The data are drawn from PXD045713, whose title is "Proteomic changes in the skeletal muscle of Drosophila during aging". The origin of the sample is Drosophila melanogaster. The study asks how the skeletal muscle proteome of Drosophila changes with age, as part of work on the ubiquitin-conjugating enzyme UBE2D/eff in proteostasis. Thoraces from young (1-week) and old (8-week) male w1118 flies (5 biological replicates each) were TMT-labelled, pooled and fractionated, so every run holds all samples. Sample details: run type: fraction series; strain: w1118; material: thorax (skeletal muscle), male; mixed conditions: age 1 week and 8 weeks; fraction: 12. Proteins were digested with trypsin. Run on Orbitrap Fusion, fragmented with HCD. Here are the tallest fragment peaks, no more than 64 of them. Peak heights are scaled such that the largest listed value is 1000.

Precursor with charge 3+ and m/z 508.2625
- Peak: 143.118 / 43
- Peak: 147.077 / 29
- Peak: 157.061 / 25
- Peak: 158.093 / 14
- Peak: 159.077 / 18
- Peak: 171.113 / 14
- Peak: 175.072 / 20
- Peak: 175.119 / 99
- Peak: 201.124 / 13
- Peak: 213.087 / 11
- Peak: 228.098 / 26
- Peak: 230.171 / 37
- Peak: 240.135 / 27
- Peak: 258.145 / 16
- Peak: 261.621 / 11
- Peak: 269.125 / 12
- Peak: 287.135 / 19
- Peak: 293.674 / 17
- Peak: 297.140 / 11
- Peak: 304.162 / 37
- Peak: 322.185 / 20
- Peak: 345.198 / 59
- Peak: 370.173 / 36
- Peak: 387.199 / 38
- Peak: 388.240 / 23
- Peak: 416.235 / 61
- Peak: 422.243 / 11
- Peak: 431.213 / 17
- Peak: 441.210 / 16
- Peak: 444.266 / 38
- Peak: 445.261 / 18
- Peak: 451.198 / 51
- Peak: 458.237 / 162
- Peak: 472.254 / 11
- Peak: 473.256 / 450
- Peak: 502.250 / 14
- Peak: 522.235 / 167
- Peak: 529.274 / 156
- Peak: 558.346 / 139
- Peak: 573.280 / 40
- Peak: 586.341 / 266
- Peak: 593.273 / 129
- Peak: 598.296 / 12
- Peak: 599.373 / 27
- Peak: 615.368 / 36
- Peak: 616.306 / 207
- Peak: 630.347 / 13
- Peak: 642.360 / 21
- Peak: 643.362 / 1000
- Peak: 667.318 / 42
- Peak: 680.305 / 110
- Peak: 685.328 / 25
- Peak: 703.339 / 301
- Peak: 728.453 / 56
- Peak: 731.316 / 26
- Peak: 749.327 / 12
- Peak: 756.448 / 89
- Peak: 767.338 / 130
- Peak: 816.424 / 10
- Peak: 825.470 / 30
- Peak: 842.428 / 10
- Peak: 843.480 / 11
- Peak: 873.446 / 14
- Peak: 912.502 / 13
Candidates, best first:
  [TMT6plex]-DAGLGLSSAAM[Oxidation]ER - 0.99
Molecular formula: C59[13C]4H108N17[15N]O23S; Share of listed intensity explained: 90%; Backbone bonds with an ion: 12 of 12; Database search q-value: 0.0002
Peak assignments: 643.362 b5; 473.256 b3; 703.339 y7-CH4SO; 586.341 b4; 616.306 y6-CH4SO; 522.235 y4; 458.237 y4-CH4SO; 529.274 y5-CH4SO; 558.346 a4; 767.338 y7; 593.273 y5; 680.305 y6; 175.119 y1; 756.448 b6; 416.235 b2; 345.198 b1; 728.453 a6; 451.198 y3; 143.118 internal-GL-CO; 387.199 y3-CH4SO; 230.171 tag ion; 304.162 y2; 615.368 a5; 825.470 b7-H2O; 147.077 internal-SS-CO; 240.135 internal-GLS-H2O; 157.061 internal-SS-H2O; 388.240 a2; 175.072 internal-SS; 287.135 y2-NH3; 159.077 internal-SA; 445.261 a3; 258.145 internal-GLS; 158.093 y1-NH3; 873.446 y9-CH4SO; 171.113 internal-GL; 201.124 internal-LS; 912.502 b8-H2O; 749.327 y7-H2O; 297.140 y5++; 261.621 y4++; 843.480 b7; 816.424 y8-CH4SO